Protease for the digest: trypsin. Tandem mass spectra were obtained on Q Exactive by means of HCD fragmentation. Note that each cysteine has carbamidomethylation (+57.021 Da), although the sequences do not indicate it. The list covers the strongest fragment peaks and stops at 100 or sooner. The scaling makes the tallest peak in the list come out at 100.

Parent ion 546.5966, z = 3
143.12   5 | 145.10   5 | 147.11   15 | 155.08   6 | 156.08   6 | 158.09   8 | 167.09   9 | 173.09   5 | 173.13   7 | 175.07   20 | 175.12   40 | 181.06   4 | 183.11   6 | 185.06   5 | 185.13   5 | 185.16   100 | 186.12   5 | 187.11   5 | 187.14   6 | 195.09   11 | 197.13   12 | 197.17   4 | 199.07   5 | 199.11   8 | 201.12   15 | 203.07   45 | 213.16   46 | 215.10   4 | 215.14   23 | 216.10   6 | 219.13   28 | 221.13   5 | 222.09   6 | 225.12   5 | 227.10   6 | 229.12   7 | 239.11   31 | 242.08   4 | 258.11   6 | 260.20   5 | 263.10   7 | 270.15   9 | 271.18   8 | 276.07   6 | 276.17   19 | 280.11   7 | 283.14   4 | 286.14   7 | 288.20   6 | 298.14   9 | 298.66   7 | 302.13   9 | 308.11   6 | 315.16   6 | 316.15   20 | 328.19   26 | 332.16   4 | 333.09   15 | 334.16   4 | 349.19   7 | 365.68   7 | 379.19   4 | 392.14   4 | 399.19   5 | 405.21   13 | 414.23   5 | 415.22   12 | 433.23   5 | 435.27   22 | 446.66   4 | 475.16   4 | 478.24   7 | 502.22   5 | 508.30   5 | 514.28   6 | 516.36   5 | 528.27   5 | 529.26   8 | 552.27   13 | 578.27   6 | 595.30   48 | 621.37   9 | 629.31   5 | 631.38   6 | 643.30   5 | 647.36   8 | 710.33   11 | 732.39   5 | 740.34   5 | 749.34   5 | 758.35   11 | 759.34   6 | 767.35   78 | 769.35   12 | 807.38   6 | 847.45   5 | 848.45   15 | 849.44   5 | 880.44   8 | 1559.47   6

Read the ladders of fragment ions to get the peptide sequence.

Precursor (3+) at m/z 546.5966: neutral mass 1636.768 Da.

y series | from C-terminus | start H2O + H+ (19.018):
y1 175.12: +156.10 = R
y2 288.20: +113.08 = L/I
y3 435.27: +147.07 = F
y4 595.30: +160.03 = C(+57.02)
y5 710.33: +115.03 = D
y6 767.35: +57.02 = G
y7 880.44: +113.09 = L/I
Remaining mass between the last y ion and MH+: 757.34 = a gap (residues unknown)

b ladder from the N-terminus, baseline proton = 1.007:
b2 239.11: +238.10 = a gap that could be H + T
b4 514.28: +275.17 = a gap that could be F + K
b5 629.31: +115.03 = D
b6 758.35: +129.04 = E

Together the steps give {238.10}{275.17}DELGDCFLR, with each open stretch written as its mass. Read L as L or I.

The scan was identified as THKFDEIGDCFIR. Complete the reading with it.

238.10: TH, 238.107 by calculation
275.17: KF, 275.163 by calculation
The peptide's calculated mass is 1636.767 Da.

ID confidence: 99%
Annotation: 158.09 = y1-NH3, 175.12 = y1, 239.11 = b2, 271.18 = y2-NH3, 286.14 = int(IGD), 288.20 = y2, 315.16 = b5++, 333.09 = int(GDC), 392.14 = int(FDE), 435.27 = y3, 514.28 = b4, 578.27 = y4-NH3, 595.30 = y4, 629.31 = b5, 710.33 = y5, 740.34 = b6-H2O, 749.34 = y6-H2O, 758.35 = b6, 767.35 = y6, 880.44 = y7